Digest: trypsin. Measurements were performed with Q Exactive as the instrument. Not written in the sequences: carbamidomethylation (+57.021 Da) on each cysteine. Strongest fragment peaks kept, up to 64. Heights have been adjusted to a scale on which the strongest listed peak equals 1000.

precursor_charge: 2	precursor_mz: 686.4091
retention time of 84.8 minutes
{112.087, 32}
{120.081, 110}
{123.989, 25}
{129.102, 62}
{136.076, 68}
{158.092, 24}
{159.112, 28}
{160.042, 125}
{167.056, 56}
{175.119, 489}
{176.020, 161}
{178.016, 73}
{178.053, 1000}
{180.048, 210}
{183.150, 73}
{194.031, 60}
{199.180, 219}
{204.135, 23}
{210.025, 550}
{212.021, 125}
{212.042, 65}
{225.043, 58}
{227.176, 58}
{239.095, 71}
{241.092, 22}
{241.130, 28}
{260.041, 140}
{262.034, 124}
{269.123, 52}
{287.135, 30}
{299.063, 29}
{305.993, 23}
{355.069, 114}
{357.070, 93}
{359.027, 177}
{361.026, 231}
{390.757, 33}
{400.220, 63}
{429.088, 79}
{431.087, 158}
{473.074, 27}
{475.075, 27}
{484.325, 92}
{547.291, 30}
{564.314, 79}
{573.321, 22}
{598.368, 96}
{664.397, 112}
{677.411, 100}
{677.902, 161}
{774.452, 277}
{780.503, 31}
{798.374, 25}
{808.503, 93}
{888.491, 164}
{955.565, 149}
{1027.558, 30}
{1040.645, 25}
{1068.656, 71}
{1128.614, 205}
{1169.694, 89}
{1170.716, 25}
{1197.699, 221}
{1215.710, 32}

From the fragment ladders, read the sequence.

Precursor (2+) at m/z 686.4091: neutral mass 1370.804 Da.

y series, read from the C-terminus, beginning at water plus a proton (19.018):
y1 175.119: +156.101 = R
y ion 564.314: +389.195 = an unassigned stretch
y ion 774.452: +210.138 = a gap that may be L/I + P (this step gives no order)
y ion 888.491: +114.039 = N
Gap from the last y ion to MH+: 483.32 = an unassigned stretch

b-ion ladder, read starting at the N-terminus, from a single proton (1.007):
b2 227.176: +226.169 = a mass that would fit L/I + L/I
b4 484.325: +257.149 = a gap that may be E + K, or R + T (this step gives no order)
b5 598.368: +114.043 = N
b7 808.503: +210.135 = a gap that may be L/I + P (this step gives no order)
b8 955.565: +147.062 = F
b9 1068.656: +113.091 = L/I
b10 1197.699: +129.043 = E
Spacing between the final b ion and MH+ minus water: 156.10 = R

That gives [226.169 Da][257.149 Da]N[210.135 Da]FLER; these steps do not settle the rest. L stands for leucine or isoleucine, which have the same mass.

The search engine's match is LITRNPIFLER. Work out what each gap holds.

- LI: calculated 226.168, observed 226.169
- TR: calculated 257.149, observed 257.149
- PI: calculated 210.137, observed 210.135
The whole peptide comes to 1370.803 Da, against 1370.804 measured.

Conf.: confident
Peak labels: 175.119 y1, 774.452 y6, 1197.699 b10, 199.180 a2, 1128.614 y9-NH3, 888.491 y7, 677.902 precursor-NH3++, 955.565 b8, 120.081 immonium F, 598.368 b5, 808.503 b7, 484.325 b4, 564.314 y4, 1068.656 b9, 400.220 y3-NH3, 227.176 b2, 112.087 immonium R-NH3, 287.135 y2-NH3, 547.291 y4-NH3, 158.092 y1-NH3, 573.321 y9++